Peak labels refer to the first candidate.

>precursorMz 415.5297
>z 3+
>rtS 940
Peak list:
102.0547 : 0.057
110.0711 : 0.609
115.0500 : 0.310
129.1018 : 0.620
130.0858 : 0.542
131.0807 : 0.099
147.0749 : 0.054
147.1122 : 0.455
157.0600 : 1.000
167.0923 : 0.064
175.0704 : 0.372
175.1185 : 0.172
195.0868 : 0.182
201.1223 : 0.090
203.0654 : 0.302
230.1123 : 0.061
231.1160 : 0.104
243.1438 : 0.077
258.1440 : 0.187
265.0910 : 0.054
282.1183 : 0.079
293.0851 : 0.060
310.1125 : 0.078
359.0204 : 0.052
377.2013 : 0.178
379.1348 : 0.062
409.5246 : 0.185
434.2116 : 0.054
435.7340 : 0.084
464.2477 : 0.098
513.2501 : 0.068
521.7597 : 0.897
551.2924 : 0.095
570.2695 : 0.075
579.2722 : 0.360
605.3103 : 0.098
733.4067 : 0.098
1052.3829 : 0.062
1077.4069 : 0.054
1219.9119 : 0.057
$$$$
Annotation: 102.0547 = immonium E; 110.0711 = immonium H; 129.1018 = y1-H2O; 130.0858 = y1-NH3; 147.1122 = y1; 167.0923 = int GH-CO; 175.0704 = a2; 195.0868 = int GH; 203.0654 = b2; 258.1440 = y2-H2O; 310.1125 = int DGH; 377.2013 = y3; 409.5246 = precursor-H2O 3+; 435.7340 = y7 2+; 464.2477 = y8 2+; 513.2501 = y9-NH3 2+; 521.7597 = y9 2+; 570.2695 = y10-H2O 2+; 579.2722 = y10 2+; 605.3103 = y5; 733.4067 = y6
ID: SDDGHKLDTEK (very high)
PTMs: none
Formula: C50H81N15O22
Bond coverage: 8 of 10
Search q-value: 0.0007

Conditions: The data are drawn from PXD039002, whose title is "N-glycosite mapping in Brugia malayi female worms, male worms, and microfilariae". Sample: Brugia malayi. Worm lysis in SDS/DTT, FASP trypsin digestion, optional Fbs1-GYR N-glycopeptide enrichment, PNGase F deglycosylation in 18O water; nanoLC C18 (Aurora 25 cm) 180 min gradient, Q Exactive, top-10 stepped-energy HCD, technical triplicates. Sample conditions: material: whole worms; time: adult female; treatment: PNGase F deglycosylation in 18O water; extract: total tryptic peptides (no enrichment). The sample was digested using trypsin. Precursors were fragmented using HCD; instrument: Q Exactive.